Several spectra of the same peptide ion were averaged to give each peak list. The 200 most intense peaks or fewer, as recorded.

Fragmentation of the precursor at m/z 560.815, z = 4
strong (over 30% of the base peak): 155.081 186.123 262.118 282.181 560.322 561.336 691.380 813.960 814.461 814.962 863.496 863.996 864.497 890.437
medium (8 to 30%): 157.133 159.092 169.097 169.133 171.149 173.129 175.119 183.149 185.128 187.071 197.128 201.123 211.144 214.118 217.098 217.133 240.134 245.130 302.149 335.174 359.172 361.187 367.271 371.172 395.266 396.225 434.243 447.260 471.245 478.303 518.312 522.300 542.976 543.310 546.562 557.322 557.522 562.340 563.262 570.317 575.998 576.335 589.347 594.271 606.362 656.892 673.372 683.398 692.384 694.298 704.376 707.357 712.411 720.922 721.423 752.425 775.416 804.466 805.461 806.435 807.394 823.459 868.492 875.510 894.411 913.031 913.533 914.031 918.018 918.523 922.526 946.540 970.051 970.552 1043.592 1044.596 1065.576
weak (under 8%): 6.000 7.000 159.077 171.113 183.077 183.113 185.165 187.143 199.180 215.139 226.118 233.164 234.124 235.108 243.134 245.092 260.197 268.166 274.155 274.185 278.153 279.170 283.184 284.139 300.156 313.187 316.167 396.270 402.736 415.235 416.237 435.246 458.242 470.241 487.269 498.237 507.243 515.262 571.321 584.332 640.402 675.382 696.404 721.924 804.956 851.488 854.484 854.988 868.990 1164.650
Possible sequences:
- GPFNVVWQRLPAALEKVGMK, 0.99
Modified residues: none | Chemical formula: C104H166N28O25S | Intensity explained: 51% | Protein match: Outer membrane protein assembly factor BamC (bamC, P0A903) | Location: 246-265 | Order not fixed by the main ion series: R9-L10, E15-K16, M19-K20
Fragment ions: 813.960 [y14^2]; 814.461 [y14^2 M+1]; 863.496 [y15^2]; 863.996 [y15^2 M+1]; 155.081 [b2]; 282.181 [LPA internal]; 814.962 [y14^2 M+2]; 864.497 [y15^2 M+2]; 691.380 [y6]; 720.922 [y13^2]; 721.423 [y13^2 M+1]; 434.243 [y4]; 1043.592 [y10]; 335.174 [y3]; 913.031 [y16^2]; 576.335 [y15^3 M+1]; 159.092 [Imm-W]; 913.533 [y16^2 M+1]; 361.187 [FNV internal]; 804.466 [y7]; 575.998 [y15^3]; 805.461 [y7 M+1]; 875.510 [y8]; 240.134 [PAA internal]; 542.976 [y14^3]; 1044.596 [y10 M+1]; 543.310 [y14^3 M+1]; 656.892 [y12^2]; 522.300 [y10^2]; 970.552 [y17^2 M+1]; 692.384 [y6 M+1]; 471.245 [WQR internal]; 570.317 [VWQR internal]; 970.051 [y17^2]; 946.540 [y9]; 673.372 [y6-H2O]; 914.031 [y16^2 M+2]; 712.411 [y13-NH3^2]; 302.149 [b3]; 359.172 [PFN internal]; 546.562 [y19^4]; 313.187 [NVV internal]; 804.956 [y14-H2O^2]; 498.237 [b5-NH3]; 283.184 [LPA internal M+1]; 854.988 [y15-NH3^2]; 721.924 [y13^2 M+2]; 458.242 [PFNV internal]; 402.736 [y7^2]; 515.262 [b5]; 584.332 [WQRL internal]; 278.153 [y2]; 435.246 [y4 M+1]; 416.237 [y4-H2O]; 854.484 [y15-H2O^2]; 274.155 [a3]; 571.321 [VWQR internal M+1]; 284.139 [b3-H2O]; 487.269 [a5]

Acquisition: Source species: Escherichia coli. MS2 fragmentation method: HCD.